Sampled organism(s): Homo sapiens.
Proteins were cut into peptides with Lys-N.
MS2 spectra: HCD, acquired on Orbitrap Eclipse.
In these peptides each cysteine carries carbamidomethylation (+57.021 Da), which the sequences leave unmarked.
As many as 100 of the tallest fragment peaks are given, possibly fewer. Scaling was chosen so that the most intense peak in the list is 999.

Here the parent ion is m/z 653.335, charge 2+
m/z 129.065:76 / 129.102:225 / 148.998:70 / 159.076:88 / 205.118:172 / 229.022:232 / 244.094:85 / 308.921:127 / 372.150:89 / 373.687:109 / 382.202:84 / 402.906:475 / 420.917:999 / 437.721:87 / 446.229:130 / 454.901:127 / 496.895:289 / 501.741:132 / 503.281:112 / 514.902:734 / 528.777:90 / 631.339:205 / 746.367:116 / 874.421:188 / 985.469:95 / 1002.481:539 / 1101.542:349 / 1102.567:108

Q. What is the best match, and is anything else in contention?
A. KSSTVQDQQVVS
ID confidence: very high, 99%

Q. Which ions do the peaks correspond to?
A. 205.118 is y2 | 372.150 is QDQ internal | 373.687 is b7^2 | 437.721 is b8^2 | 501.741 is b9^2 | 503.281 is b5 | 631.339 is b6 | 746.367 is b7 | 874.421 is b8 | 985.469 is b9-NH3 | 1002.481 is b9 | 1101.542 is b10

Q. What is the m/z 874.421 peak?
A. m/z 874.421, ion b8, the first 8 residues (KSSTVQDQ), charge 1+.

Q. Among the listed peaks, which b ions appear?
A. b5, b6, b7, b8, b9 and b10.